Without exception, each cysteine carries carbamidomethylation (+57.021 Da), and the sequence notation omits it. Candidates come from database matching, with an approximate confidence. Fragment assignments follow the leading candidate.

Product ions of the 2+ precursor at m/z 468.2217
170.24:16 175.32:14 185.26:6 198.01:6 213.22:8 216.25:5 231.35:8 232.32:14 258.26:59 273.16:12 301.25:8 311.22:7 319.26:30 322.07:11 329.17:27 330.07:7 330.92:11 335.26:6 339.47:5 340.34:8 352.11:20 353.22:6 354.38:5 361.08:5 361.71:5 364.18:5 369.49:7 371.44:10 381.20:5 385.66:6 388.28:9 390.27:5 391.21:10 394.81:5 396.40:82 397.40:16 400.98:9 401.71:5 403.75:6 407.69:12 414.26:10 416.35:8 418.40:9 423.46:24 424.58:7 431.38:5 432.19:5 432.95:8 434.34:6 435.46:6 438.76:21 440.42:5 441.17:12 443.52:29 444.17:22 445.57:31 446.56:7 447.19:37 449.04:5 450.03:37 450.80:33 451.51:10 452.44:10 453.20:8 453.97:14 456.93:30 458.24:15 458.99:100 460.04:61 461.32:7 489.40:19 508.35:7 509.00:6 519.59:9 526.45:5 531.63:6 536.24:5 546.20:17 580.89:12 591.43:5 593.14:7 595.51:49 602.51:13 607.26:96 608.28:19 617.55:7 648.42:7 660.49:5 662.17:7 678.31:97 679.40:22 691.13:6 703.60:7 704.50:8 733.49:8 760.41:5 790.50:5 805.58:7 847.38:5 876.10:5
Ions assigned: 175.32 is y1; 232.32 is y2; 319.26 is y3; 447.19 is y4; 607.26 is y5; 678.31 is y6; 396.40 is y7^2; 258.26 is b3; 329.17 is b4; 489.40 is b5; 311.22 is b4-H2O; 458.99 is precursor-H2O^2; 608.28 is y5+i; 679.40 is y6+i
Possible sequences:
- SGLACQSGR - 0.99
Molecular formula: C35H62N14O14S
Calculated monoisotopic mass: 934.4291 Da
Error: -0.2 ppm
Share of listed intensity explained: 40%
Backbone bonds with an ion: 7 of 8
Source protein: CUB domain-containing protein 1 (Cdcp1, Q5U462)
Location: 595-603
Species: Mus musculus
Neutral mass: 934.429 Da
Stretches of unproven order: S1-G2

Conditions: Source species: Mus musculus. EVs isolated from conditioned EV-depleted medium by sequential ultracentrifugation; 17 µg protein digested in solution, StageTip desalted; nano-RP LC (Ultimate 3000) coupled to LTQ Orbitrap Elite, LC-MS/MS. Sample conditions: strain: 4T1; material: extracellular vesicles; treatment: paclitaxel; time: 72 h; medium: EV-depleted medium with 5% FBS. The mass spectrometer was LTQ Orbitrap Elite. Expect fragment mass errors of up to 0.5 m/z.